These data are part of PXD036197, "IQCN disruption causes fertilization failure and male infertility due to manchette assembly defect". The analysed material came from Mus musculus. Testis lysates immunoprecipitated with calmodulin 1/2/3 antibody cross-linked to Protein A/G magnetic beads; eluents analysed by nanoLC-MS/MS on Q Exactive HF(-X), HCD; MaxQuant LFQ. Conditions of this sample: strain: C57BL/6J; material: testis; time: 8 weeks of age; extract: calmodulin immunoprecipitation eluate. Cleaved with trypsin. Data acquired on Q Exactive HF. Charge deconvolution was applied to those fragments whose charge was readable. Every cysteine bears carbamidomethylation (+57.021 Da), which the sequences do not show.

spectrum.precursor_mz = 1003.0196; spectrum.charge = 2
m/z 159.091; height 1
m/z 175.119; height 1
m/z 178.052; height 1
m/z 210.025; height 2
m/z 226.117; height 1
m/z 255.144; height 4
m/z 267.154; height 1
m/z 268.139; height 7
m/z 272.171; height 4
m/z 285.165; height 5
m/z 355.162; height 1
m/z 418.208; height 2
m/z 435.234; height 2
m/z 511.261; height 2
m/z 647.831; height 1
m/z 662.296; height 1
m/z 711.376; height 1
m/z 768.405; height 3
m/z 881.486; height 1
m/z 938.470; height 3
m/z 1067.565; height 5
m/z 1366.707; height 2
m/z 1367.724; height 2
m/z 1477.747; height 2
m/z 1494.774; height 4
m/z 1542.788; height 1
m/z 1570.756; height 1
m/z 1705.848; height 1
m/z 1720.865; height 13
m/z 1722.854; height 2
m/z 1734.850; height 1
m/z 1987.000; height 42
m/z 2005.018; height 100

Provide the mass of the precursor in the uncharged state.
Taking the proton mass 1.00728 off the m/z and then multiplying by 2 gives 2004.025 Da.

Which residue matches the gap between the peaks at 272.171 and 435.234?
The separation is 163.063, consistent with tyrosine (Y) at residue mass 163.063.

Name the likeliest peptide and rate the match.
QRPEQGLEWIGYIYPR
Conf.: 99%

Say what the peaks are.
159.091 [imm. W], 175.119 [y_1], 255.144 [y_2-NH3], 267.154 [b_2-H2O], 268.139 [b_2-NH3], 272.171 [y_2], 285.165 [b_2], 355.162 [int. PEQ], 418.208 [y_3-NH3], 435.234 [y_3], 511.261 [b_4], 647.831 [b_11++], 711.376 [y_5], 768.405 [y_6], 881.486 [y_7], 938.470 [b_8], 1067.565 [y_8], 1366.707 [y_11], 1477.747 [y_12-NH3], 1494.774 [y_12], 1720.865 [y_14], 2005.018 [precursor]

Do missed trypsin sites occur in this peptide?
Zero missed sites.

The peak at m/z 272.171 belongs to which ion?
Identity of m/z 272.171: y_2 - the last 2 residues (PR), charge 1+.

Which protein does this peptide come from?
Immunoglobulin heavy variable 1-78 (Ighv1-78, A0A0G2JGN3), residues 58 to 73.

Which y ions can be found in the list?
y1, y2, y3, y5, y6, y7, y8, y11, y12 and y14.